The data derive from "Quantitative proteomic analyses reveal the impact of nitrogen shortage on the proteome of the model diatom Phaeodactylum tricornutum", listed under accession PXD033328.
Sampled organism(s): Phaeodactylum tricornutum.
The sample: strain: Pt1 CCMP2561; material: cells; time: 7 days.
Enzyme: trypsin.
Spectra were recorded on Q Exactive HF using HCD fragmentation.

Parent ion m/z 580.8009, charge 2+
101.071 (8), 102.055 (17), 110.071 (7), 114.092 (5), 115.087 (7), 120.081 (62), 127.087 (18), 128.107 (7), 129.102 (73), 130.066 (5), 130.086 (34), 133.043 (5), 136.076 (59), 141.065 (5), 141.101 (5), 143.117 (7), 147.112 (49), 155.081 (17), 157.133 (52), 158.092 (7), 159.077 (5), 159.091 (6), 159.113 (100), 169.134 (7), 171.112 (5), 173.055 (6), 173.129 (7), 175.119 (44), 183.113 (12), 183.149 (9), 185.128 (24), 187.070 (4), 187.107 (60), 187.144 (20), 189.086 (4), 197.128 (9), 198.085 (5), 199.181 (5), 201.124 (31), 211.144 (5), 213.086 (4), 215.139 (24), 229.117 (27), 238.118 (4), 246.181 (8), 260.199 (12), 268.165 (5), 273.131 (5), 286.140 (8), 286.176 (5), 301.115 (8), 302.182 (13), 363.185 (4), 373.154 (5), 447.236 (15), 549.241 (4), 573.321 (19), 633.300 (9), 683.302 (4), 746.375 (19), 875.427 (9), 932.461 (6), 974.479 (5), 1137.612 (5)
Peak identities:
102.055	E immonium
129.102	y1-H2O
130.086	y1-NH3
147.112	y1
159.091	W immonium
159.113	a2
187.107	b2
268.165	b3-H2O
286.176	b3
301.115	int. GEN
447.236	y3
633.300	y5
746.375	y6
875.427	y7
974.479	y8
Peptide call: SVVELGENWK
Confidence: confident
Calculated mass: 1159.5873 Da
Explained intensity: 40%
Stretches of unproven order: S1-V2, G6-E7, N8-W9